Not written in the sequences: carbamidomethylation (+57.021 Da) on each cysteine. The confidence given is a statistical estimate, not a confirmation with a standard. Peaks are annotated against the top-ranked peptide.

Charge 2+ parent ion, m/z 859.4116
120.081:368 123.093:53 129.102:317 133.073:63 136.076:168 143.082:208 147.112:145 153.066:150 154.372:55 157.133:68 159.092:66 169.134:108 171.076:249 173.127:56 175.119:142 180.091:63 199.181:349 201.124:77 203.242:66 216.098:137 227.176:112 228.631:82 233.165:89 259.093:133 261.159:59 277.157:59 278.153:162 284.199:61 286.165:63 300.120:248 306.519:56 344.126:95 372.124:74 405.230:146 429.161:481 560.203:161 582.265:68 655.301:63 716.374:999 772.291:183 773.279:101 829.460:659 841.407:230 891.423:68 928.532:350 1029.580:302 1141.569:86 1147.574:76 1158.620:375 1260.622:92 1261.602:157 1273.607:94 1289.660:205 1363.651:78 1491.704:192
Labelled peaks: 175.119 is y1 +R, 405.230 is y3 +VM, 716.374 is y6 +PVD, 829.460 is y7 +I, 928.532 is y8 +V, 1029.580 is y9 +T, 1158.620 is y10 +E, 1289.660 is y11 +M, 171.076 is b2 +(+42.01)-GA, 300.120 is b3 +E, 429.161 is b4 +E, 560.203 is b5 +M, 153.066 is b2-H2O, 143.082 is a2, 173.127 is internal-TV-CO, 201.124 is internal-TV, 259.093 is internal-EE
Best match: (+42.01)-GAEEMETVIPVDVMR - 90%
PTMs: acetylation on the N-terminus | Theoretical neutral mass: 1716.8063 Da | Backbone bonds with an ion: 10 of 14 | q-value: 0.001 | Species: Homo sapiens | Residues whose order the peaks leave open: G1-A2, P10-D12, V13-M14

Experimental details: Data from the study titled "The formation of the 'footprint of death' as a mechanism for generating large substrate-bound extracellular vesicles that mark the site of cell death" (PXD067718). The sample derives from Homo sapiens. Sample details: strain: A431; treatment: BH3-mimetic cocktail (ABT-737 plus S63845); dose: 2.5 µM ABT-737, 0.5 µM S63845. The digest was prepared with trypsin. For these measurements the instrument was Orbitrap Eclipse and fragmentation was done by HCD.